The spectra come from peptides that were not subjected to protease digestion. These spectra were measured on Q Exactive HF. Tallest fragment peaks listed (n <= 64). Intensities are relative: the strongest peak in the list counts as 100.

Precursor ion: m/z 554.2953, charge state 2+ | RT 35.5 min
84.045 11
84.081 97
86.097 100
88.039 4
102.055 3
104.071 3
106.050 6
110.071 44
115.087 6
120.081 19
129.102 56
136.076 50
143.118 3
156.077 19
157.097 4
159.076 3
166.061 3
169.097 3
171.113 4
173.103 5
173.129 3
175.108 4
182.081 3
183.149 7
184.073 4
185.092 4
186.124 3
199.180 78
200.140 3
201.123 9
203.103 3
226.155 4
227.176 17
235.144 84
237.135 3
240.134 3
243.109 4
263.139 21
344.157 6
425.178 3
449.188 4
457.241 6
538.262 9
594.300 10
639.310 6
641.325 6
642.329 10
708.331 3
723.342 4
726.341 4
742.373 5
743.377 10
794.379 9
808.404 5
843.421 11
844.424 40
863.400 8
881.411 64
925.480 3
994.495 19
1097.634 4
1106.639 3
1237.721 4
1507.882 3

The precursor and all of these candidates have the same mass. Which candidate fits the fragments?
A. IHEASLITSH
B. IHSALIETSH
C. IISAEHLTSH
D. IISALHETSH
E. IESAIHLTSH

C - IISAEHLTSH. Per candidate, the matched b and y ions number 6 for A, 4 for B, 10 for C, 8 for D and 6 for E.

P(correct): 99%
Matched peaks:
156.077  y1
243.109  y2
344.157  y3
457.241  y4
594.300  y5
723.342  y6
794.379  y7
881.411  y8
994.495  y9
227.176  b2
863.400  y8-H2O
199.180  a2
159.076  SA internal
173.129  IS-CO internal
201.123  IS internal
425.178  SAEH internal
84.045  imm E-H2O
86.097  imm L/I
102.055  imm E
110.071  imm H